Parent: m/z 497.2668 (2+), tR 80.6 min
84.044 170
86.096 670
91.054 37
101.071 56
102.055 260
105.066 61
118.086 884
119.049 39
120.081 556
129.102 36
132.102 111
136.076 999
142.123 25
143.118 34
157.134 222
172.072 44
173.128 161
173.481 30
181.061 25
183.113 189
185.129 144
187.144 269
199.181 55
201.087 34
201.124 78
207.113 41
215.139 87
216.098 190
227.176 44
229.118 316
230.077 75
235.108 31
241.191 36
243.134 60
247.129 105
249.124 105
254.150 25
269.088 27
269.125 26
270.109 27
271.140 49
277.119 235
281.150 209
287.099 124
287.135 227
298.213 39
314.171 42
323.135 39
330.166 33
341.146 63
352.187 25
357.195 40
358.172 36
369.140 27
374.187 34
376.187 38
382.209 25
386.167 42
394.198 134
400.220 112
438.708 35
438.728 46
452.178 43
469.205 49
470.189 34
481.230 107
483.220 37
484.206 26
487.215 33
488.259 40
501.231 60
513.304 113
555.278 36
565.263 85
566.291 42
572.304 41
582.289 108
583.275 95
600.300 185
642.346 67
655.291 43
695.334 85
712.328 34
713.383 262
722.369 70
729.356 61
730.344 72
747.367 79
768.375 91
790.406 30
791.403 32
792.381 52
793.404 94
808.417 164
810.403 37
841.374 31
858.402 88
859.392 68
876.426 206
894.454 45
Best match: SQALIEAYV, secure, 99%
Chemical formula: C45H72N10O15; Calculated mass: 992.5179 Da; Mass error: +1.2 ppm; Share of listed intensity explained: 42%; Backbone bonds with an ion: 7 of 8; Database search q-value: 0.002; Protein match: DNA replication licensing factor MCM4 (MCM4, P33991); Residues: 707-715; Precursor neutral mass: 992.519 Da
Peak identities: 84.04 (imm(E-H2O)), 86.10 (imm(L/I)), 101.07 (imm(Q)), 102.06 (imm(E)), 118.09 (y1), 136.08 (imm(Y)), 216.10 (b2), 269.13 (b3-H2O), 270.11 (b3-NH3), 281.15 (y2), 287.14 (b3), 298.21 (ALI internal), 314.17 (IEA internal), 352.19 (y3), 382.21 (b4-H2O), 400.22 (b4), 481.23 (y4), 488.26 (prec-H2O^2), 513.30 (b5), 642.35 (b6), 713.38 (b7)
Probably co-isolated: TIDNGVFEV [z=2] - 215.14 (b2), 247.13 (y2), 330.17 (b3), 394.20 (y3), 501.23 (b5), 600.30 (b6), 747.37 (b7)

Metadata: The sample derives from Homo sapiens. Sample details: run type: fraction series; strain: SK-N-MC expressing HLA-A*02:01; material: cells; health: Ewing sarcoma; treatment: interferon gamma; dose: 100 IU/mL; time: 24 h; extract: HLA class I peptides (bb7.2 immunoprecipitation); fraction: 2. There was no protease digestion in this experiment. The mass spectrometer used was Orbitrap Fusion, with HCD as the fragmentation method.